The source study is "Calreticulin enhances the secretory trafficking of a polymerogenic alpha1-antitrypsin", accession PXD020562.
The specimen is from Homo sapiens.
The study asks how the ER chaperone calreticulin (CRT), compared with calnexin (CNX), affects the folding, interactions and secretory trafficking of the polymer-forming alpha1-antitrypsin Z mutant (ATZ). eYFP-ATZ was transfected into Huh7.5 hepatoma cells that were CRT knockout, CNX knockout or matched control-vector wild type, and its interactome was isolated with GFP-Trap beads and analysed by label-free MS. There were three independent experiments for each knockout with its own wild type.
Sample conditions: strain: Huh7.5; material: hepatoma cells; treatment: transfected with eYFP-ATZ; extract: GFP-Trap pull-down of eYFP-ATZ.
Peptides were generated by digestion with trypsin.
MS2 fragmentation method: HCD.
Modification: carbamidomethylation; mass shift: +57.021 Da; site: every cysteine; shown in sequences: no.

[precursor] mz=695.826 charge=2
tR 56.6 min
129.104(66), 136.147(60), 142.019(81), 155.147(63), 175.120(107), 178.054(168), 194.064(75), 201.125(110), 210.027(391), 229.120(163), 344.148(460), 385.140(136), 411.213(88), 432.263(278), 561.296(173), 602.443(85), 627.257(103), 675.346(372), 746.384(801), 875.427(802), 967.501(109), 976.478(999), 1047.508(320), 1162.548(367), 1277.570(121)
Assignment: LDDATEANEGLSR 0.99
Chemical formula: C55H91N17O25 | Theoretical neutral mass: 1389.6372 Da | Explained intensity: 75% | Bond coverage: 9 of 12 | Protein: Myosin-10 (MYH10, P35580) | Location: 1907-1919 | Species: Homo sapiens | Measured neutral mass: 1389.637 Da | Peptide ends: one end was not made by the enzyme
Assignments: 175.120 = y1 | 201.125 = a2 | 229.120 = b2 | 344.148 = b3 | 432.263 = y4 | 675.346 = y6 | 746.384 = y7 | 875.427 = y8 | 976.478 = y9 | 1047.508 = y10 | 1162.548 = y11 | 1277.570 = y12